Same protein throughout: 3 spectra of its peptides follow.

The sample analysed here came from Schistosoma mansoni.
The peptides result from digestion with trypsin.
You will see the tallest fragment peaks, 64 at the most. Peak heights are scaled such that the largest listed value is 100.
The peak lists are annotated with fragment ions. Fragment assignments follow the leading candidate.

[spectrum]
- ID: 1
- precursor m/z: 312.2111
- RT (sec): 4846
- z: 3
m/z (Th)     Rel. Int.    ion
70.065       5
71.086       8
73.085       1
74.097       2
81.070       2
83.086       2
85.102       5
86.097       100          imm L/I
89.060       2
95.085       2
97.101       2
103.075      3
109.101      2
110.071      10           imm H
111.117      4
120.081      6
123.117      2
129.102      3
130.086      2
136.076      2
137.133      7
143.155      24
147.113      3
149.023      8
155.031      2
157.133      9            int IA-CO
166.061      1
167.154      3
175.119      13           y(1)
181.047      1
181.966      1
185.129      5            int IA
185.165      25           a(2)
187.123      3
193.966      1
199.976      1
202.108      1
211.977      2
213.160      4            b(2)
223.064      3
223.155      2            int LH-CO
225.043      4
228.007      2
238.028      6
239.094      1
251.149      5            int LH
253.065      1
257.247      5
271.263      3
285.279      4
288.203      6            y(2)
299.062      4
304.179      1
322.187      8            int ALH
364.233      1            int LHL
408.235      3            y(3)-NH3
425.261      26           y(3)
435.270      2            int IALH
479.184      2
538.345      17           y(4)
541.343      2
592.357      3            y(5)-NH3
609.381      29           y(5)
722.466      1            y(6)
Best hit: LVIALHLR
Conf.: 99%

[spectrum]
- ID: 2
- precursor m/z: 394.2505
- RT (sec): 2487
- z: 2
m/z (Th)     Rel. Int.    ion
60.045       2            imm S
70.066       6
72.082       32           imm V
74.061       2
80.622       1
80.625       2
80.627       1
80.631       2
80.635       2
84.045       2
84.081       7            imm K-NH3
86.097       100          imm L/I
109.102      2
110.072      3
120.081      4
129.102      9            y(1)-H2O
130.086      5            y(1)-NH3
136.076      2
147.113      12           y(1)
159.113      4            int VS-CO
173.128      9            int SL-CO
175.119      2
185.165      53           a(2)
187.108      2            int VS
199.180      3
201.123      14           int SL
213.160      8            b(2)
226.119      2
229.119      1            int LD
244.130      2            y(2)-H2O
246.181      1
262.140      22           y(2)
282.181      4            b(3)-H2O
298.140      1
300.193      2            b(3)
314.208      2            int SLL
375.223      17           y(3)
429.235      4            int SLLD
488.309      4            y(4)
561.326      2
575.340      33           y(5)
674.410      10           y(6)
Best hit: LVSLLDK
Conf.: 99%

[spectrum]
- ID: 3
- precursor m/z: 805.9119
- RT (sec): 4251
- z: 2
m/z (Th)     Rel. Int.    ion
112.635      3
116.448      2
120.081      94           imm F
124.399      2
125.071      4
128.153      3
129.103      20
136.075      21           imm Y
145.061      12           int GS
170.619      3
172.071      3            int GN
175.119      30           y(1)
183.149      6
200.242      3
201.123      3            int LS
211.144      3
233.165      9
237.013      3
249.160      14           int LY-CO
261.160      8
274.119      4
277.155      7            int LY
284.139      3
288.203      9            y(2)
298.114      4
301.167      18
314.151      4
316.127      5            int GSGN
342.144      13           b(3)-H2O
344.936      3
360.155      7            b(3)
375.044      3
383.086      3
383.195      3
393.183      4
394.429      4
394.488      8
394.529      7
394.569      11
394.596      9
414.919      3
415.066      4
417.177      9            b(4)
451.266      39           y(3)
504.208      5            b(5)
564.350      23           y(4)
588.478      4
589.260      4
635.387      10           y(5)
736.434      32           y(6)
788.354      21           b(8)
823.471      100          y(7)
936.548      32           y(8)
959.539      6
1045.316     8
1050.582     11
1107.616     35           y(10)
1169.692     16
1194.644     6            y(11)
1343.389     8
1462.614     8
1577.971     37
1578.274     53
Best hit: (pyro)-QTFGSGNLSTALYIR
Conf.: 99%

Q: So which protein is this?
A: Glycos_transf_1 domain-containing protein (A0A5K4F0U1).

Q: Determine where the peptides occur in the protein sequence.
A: QTFGSGNLSTALYIR (9-23), LVIALHLR (61-68), LVSLLDK (73-79).

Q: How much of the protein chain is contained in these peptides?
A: The protein has 366 residues and they cover 30 of them (8%).